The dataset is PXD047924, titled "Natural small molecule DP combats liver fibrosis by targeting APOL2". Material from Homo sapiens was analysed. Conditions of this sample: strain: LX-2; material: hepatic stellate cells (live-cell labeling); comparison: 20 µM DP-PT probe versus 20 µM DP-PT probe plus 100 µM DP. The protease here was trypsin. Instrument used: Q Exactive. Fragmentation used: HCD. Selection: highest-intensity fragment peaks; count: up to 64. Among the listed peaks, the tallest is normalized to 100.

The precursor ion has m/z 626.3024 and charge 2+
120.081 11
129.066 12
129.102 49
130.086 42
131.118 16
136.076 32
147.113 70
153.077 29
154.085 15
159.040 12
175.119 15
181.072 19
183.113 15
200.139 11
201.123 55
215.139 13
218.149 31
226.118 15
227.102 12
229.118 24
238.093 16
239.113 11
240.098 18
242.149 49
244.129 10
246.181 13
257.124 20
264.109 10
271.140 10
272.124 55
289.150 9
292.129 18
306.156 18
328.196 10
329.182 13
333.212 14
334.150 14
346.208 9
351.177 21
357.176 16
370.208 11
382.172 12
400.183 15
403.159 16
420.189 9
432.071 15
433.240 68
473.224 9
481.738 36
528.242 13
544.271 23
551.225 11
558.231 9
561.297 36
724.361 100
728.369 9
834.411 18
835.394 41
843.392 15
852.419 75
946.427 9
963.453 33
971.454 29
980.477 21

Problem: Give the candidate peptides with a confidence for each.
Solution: [Carbamyl]-DLQQYQSQAK
ID confidence: 0.90

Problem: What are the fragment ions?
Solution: y1 = 147.11, y2 = 218.15, y3 = 346.21, y4 = 433.24, y5 = 561.30, y6 = 724.36, y7 = 852.42, y8 = 980.48, b1 = 159.04, b2 = 272.12, b3 = 400.18, b4 = 528.24, y1-H2O = 129.10, y1-NH3 = 130.09, y2-H2O = 200.14, y2-NH3 = 201.12, y3-H2O = 328.20, y3-NH3 = 329.18, y5-NH3 = 544.27, y7-H2O = 834.41, y7-NH3 = 835.39, y8-NH3 = 963.45, y8-H2O^2 = 481.74, b3-H2O = 382.17, a2 = 244.13, int LQ = 242.15, int QQ = 257.12, int QY = 292.13, int LQQ = 370.21, int QQY = 420.19, imm Y = 136.08

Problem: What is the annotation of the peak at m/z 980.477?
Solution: The peak at m/z 980.477 is the ion y8, which here means the last 8 residues (QQYQSQAK), charge 1+.

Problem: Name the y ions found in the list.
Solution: y1, y2, y3, y4, y5, y6, y7 and y8.

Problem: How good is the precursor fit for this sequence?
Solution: The computed m/z is 626.3018; the error is therefore +0.9 ppm.

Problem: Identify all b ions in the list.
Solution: b1, b2, b3 and b4.